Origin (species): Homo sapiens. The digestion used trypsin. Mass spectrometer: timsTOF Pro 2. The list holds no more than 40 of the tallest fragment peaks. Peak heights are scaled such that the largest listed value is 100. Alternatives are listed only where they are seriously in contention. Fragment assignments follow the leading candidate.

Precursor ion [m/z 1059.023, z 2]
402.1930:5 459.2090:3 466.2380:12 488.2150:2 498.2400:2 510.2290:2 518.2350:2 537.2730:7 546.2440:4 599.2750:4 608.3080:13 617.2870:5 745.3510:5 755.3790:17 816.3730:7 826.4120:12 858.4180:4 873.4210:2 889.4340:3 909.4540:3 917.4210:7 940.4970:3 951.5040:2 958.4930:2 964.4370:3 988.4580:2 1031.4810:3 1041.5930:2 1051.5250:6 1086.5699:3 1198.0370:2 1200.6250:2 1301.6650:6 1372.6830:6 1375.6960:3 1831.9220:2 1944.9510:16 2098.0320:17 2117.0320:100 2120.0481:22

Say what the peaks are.
b_4: 402.19
b_5: 459.21
y_3: 466.24
y_4: 537.27
b_6: 546.24
b_7-H2O: 599.28
y_5: 608.31
b_7: 617.29
b_8: 745.35
y_6: 755.38
b_9: 816.37
y_7: 826.41
y_16²⁺: 858.42
a_10: 889.43
b_10: 917.42
b_11: 1031.48
y_9: 1086.57
y_10: 1200.63
y_11: 1301.67
y_12: 1372.68
y_18: 1944.95
parent: 2117.03

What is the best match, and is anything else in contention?
1. TAQTGSAQATNFIAFAAQYR	secure, 99%

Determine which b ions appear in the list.
b4, b5, b6, b7, b8, b9, b10 and b11.

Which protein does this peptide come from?
Mucin-4 (MUC4, Q99102), residues 4724 to 4743.

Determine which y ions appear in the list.
y3, y4, y5, y6, y7, y9, y10, y11, y12, y16 and y18.

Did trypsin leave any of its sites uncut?
None present.